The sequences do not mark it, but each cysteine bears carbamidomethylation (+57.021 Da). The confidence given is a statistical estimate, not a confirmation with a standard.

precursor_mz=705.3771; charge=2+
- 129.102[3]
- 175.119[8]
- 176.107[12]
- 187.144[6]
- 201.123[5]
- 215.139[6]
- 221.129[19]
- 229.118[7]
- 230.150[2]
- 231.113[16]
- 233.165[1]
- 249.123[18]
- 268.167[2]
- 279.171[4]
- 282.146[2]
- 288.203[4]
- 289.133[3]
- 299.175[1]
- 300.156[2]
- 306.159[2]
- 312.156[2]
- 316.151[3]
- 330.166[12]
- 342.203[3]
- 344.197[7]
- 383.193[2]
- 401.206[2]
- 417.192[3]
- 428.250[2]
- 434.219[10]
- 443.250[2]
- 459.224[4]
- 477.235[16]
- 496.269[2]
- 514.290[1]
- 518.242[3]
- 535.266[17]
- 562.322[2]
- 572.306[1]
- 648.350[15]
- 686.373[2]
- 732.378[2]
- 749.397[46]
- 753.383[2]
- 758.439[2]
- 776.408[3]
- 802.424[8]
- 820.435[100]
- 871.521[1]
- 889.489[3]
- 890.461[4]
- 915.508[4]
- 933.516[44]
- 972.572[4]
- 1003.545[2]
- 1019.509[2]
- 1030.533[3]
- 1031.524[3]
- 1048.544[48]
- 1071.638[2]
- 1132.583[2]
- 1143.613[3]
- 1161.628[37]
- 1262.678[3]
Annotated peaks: 175.119 y1, 187.144 internal-TL-CO, 215.139 internal-TL, 221.129 a2, 229.118 internal-LD, 231.113 b2-H2O, 249.123 b2, 289.133 y2-NH3, 300.156 internal-DIA, 306.159 y2, 312.156 internal-TLD-H2O, 330.166 internal-TLD, 342.203 internal-LDI, 344.197 b3-H2O, 401.206 internal-DIAT, 417.192 y4-NH3, 434.219 y4, 443.250 internal-TLDI, 459.224 b4-H2O, 477.235 b4, 518.242 y5-NH3, 535.266 y5, 572.306 b5-H2O, 648.350 y6, 749.397 y7, 802.424 y8-H2O, 820.435 y8, 915.508 y9-H2O, 933.516 y9, 1030.533 y10-H2O, 1031.524 y10-NH3, 1048.544 y10, 1143.613 y11-H2O, 1161.628 y11, 1262.678 y12
Sequence: FTLDIATLTGAMR
Assignment confidence: almost certain
PTMs: none | Elemental formula: C62H104N16O19S | Theoretical neutral mass: 1408.7384 Da | Precursor mass error: +0.9 ppm | Protein match: Cytosol aminopeptidase (g.16878, A0A1B6FFC7) | Protein positions: 396-408 | Observed mass: 1408.740 Da | Residues the ladder does not order: G10-A11
Probably mixed in: ISDLKFEGIEFI (2+), giving 201.123 b2, 279.171 y2, 316.151 b3, 890.461 b8, 1003.545 b9, 1132.583 b10

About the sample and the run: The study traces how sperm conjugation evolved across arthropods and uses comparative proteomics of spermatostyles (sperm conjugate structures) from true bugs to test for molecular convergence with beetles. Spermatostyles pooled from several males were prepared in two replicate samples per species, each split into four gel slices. Sample details: organism: Cuerna striata; material: spermatostyles (pooled from several males); extract: SDS-PAGE gel slice, in-gel tryptic digest; fraction: gel slice 3. Peptides were generated by digestion with trypsin. Recorded on Orbitrap Fusion Lumos.